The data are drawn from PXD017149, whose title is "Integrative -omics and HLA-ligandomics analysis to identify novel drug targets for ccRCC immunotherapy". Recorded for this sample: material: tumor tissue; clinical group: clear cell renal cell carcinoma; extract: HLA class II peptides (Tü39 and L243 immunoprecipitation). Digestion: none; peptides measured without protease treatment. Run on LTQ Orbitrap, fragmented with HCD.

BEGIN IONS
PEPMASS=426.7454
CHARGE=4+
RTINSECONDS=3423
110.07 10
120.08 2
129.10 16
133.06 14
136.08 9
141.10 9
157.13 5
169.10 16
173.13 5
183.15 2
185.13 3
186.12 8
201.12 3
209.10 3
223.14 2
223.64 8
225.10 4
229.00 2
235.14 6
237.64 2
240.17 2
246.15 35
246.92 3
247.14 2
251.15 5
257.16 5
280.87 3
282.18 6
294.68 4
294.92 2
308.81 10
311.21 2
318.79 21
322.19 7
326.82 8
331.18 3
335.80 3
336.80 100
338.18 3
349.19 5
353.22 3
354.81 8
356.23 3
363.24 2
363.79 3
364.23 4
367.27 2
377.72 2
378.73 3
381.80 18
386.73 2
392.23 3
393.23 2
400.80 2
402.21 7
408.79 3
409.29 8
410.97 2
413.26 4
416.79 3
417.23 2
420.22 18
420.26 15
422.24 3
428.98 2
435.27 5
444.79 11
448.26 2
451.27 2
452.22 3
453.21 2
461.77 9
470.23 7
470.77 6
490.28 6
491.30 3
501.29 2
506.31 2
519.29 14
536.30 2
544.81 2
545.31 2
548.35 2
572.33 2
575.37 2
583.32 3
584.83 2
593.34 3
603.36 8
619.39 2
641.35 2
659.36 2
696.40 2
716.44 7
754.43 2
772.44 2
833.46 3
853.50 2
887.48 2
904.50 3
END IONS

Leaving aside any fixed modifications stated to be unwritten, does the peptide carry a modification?
None.

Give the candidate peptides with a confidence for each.
AGKYVPAIAHLIHSLN
Confidence: confident

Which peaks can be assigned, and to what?
133.06 is y1, 470.23 is y4, 583.32 is y5, 696.40 is y6, 833.46 is y7, 417.23 is y7^2, 904.50 is y8, 544.81 is y10^2, 593.34 is y11^2, 257.16 is b3, 420.22 is b4, 519.29 is b5, 452.22 is y4-H2O, 453.21 is y4-NH3, 887.48 is y8-NH3, 536.30 is y10-NH3^2, 584.83 is y11-NH3^2, 120.08 is b3-H2O^2, 402.21 is b4-H2O, 392.23 is a4, 491.30 is a5, 422.24 is parent-H2O^4, 282.18 is internal PAI, 322.19 is internal IAH, 338.18 is internal IHS, 349.19 is internal GKY, 353.22 is internal PAIA, 364.23 is internal HLI, 393.23 is internal AIAH, 435.27 is internal IAHL, 448.26 is internal GKYV, 451.27 is internal LIHS, 490.28 is internal PAIAH, 501.29 is internal HLIH, 603.36 is internal PAIAHL, 110.07 is H immonium, 136.08 is Y immonium, 545.31 is y10^2 M+1

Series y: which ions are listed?
y1, y4, y5, y6, y7, y8, y10 and y11.

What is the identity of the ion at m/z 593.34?
At m/z 593.34 the ion is y11^2, which denotes the last 11 residues (PAIAHLIHSLN), charge 2+.

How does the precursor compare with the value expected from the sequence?
The calculated value is m/z 426.7452, and the resulting error is +0.4 ppm.